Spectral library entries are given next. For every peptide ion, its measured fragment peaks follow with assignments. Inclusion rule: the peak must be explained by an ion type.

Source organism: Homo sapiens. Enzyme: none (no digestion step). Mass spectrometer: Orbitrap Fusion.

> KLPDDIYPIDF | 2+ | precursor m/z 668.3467
Mz 120.080 I 11 annotation immonium F
Mz 136.075 I 10 annotation immonium Y
Mz 166.086 I 15 annotation y1
Mz 183.149 I 7 annotation internal LP-CO
Mz 211.144 I 4 annotation internal LP
Mz 281.113 I 28 annotation y2
Mz 326.172 I 10 annotation internal LPD
Mz 328.115 I 16 annotation internal PDD
Mz 441.198 I 10 annotation internal LPDD
Mz 491.250 I 28 annotation y4
Mz 604.263 I 11 annotation internal PDDIY
Mz 654.313 I 9 annotation y5
Mz 682.376 I 12 annotation b6
Mz 817.444 I 6 annotation a7
Mz 828.417 I 6 annotation b7-NH3
Mz 845.441 I 57 annotation b7
Mz 942.496 I 11 annotation b8
Mz 1055.578 I 62 annotation b9
Mz 1094.511 I 7 annotation y9
Mz 1170.605 I 41 annotation b10
Mz 1335.681 I 100 annotation p
Est. probability: 99%

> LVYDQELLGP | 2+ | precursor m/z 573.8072
Mz 84.045 I 4 annotation immonium E-H2O
Mz 86.097 I 57 annotation immonium L/I
Mz 101.071 I 5 annotation immonium Q
Mz 102.055 I 2 annotation immonium E
Mz 116.071 I 79 annotation y1
Mz 136.077 I 21 annotation immonium Y
Mz 173.093 I 100 annotation y2
Mz 185.166 I 18 annotation a2
Mz 199.182 I 6 annotation internal LL-CO
Mz 213.161 I 12 annotation b2
Mz 227.176 I 5 annotation internal LL
Mz 243.136 I 6 annotation internal EL
Mz 244.095 I 5 annotation internal DQ
Mz 258.109 I 5 annotation internal QE
Mz 279.099 I 5 annotation internal YD
Mz 286.179 I 9 annotation y3
Mz 371.195 I 5 annotation internal QEL
Mz 373.137 I 6 annotation internal DQE
Mz 399.262 I 4 annotation y4
Mz 407.159 I 6 annotation internal YDQ
Mz 486.221 I 4 annotation internal DQEL
Mz 536.202 I 6 annotation internal YDQE
Mz 565.299 I 6 annotation p-NH3++
Mz 619.310 I 5 annotation b5
Mz 748.358 I 20 annotation b6
Mz 843.437 I 4 annotation b7-H2O
Mz 861.442 I 34 annotation b7
Mz 934.463 I 8 annotation y8
Mz 974.526 I 79 annotation b8
Mz 1031.549 I 39 annotation b9
Est. probability: 99%

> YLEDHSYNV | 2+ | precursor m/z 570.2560
Mz 84.044 I 2 annotation immonium E-H2O
Mz 86.097 I 5 annotation immonium L/I
Mz 102.055 I 2 annotation immonium E
Mz 110.072 I 4 annotation immonium H
Mz 118.087 I 2 annotation y1
Mz 136.077 I 20 annotation immonium Y
Mz 215.104 I 1 annotation y2-NH3
Mz 232.131 I 2 annotation y2
Mz 249.162 I 9 annotation a2
Mz 277.157 I 2 annotation b2
Mz 364.128 I 2 annotation internal EDH-H2O
Mz 382.139 I 2 annotation internal EDH
Mz 469.172 I 2 annotation internal EDHS
Mz 658.286 I 1 annotation b5
Mz 727.310 I 1 annotation b6-H2O
Mz 745.321 I 2 annotation b6
Mz 863.361 I 9 annotation y7
Mz 890.376 I 3 annotation b7-H2O
Mz 908.385 I 5 annotation b7
Mz 959.415 I 1 annotation y8-NH3
Mz 976.438 I 1 annotation y8
Mz 1022.431 I 10 annotation b8
Mz 1139.510 I 100 annotation p
Est. probability: 99%